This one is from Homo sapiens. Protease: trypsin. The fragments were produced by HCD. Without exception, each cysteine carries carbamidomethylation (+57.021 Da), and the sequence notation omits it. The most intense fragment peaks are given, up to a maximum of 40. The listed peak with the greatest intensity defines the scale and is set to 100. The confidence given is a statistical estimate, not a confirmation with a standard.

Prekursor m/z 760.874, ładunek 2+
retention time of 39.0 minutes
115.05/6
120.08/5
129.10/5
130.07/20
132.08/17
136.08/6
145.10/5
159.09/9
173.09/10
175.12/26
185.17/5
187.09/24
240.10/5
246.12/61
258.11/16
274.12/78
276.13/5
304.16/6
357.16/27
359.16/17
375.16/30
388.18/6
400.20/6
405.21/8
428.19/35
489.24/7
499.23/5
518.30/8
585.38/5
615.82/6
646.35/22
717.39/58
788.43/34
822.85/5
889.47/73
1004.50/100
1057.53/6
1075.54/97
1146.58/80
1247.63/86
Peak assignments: 175.12 y(1)+ +R | 304.16 y(2)+ +Q[+0.9840] | 405.21 y(3)+ +T | 518.30 y(4)+ +I | 646.35 y(5)+ +Q | 717.39 y(6)+ +A | 788.43 y(7)+ +A | 889.47 y(8)+ +T | 1004.50 y(9)+ +D | 1075.54 y(10)+ +A | 1146.58 y(11)+ +A | 1247.63 y(12)+ +T | 274.12 b(2)+ +SW | 375.16 b(3)+ +T | 388.18 y(3)-NH3+ | 1057.53 y(10)-H2O+ | 357.16 b(3)-H2O+ | 428.19 b(4)-H2O+ | 499.23 b(5)-H2O+ | 246.12 a(2)+ | 145.10 int(TA-CO) | 173.09 int(TA) | 258.11 int(AAD) | 359.16 int(TAAD) | 159.09 imm. W
Leading candidate: SWTAADTAAQITQ[+0.9840]R
Estimated probability: 0.99
Molecular formula: C64H101N19O24; Monoisotopic mass: 1519.7267 Da; Intensity explained: 88%; Backbone bonds with an ion: 12 of 13; Residues the ladder does not order: S1-W2